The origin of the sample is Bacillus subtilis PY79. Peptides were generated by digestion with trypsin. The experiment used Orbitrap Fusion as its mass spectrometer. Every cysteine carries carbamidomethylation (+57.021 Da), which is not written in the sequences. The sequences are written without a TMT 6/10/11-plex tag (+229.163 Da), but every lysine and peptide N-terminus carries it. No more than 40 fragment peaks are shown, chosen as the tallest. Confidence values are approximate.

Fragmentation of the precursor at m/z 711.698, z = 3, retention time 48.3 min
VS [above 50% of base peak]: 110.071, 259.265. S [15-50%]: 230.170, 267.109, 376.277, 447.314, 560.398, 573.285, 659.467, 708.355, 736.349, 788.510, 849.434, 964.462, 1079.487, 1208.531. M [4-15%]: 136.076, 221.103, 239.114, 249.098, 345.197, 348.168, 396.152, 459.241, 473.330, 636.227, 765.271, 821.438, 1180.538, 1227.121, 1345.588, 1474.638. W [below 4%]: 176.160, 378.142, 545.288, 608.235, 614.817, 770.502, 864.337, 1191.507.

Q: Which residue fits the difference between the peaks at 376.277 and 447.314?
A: Difference 71.037, in line with alanine (A) (residue mass 71.037).

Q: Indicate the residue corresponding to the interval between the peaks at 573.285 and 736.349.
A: Spacing 163.064 -> tyrosine (Y), residue mass 163.063.

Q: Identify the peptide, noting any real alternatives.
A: DNNYLDDEHEVIAK 0.99

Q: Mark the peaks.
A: 110.071 imm(H), 136.076 imm(Y), 230.170 tag ion, 239.114 int(EH-CO), 249.098 int(EH-H2O), 267.109 int(EH), 345.197 b1, 376.277 y1, 378.142 int(EHE-H2O), 396.152 int(EHE), 447.314 y2, 459.241 b2, 545.288 a3, 560.398 y3, 573.285 b3, 659.467 y4, 708.355 a4, 736.349 b4, 770.502 y5-H2O, 788.510 y5, 821.438 a5, 849.434 b5, 964.462 b6, 1079.487 b7, 1180.538 a8, 1191.507 b8-NH3, 1208.531 b8, 1345.588 b9, 1474.638 b10

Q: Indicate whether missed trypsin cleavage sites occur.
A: None were missed.